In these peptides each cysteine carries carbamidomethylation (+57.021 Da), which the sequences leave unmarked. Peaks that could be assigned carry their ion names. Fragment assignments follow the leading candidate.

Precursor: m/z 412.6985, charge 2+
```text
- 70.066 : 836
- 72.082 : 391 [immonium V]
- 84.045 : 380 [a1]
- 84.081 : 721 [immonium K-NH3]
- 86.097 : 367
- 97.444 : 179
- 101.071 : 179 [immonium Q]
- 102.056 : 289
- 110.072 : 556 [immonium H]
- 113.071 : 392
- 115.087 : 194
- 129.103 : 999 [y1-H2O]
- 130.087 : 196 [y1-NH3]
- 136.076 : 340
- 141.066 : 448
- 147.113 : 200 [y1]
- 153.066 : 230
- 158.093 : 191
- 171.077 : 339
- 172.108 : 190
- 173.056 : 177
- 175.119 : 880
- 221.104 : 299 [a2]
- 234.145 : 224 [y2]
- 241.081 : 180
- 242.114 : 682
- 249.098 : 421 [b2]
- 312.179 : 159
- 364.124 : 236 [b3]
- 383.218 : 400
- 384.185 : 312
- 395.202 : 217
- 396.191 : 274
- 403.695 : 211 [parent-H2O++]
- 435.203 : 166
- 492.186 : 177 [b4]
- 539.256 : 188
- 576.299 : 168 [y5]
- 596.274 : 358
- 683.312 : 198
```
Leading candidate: [Gln->pyro-Glu]-QHDQVSK
Reliability: 98%
Modifications: cyclisation to pyroglutamate on the N-terminus
Formula: C34H53N11O13
Monoisotopic mass: 823.3824 Da
Precursor error: +0.0 ppm
Bonds covered: 5 of 6
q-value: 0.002
Organism: Mus musculus
Precursor neutral mass: 823.382 Da
Stretches of unproven order: Q1-H2

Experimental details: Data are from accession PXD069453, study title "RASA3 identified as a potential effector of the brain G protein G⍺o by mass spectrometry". The biological material was derived from Mus musculus. Conditions of this sample: material: whole brain lysate immunoprecipitate; treatment: anti-Gαo IP, GDP; dose: 100 µM nucleotide; extract: gel plug in-gel tryptic digest. Proteins were digested with trypsin. The peptide ions were fragmented by HCD; the mass spectrometer was Q Exactive Plus.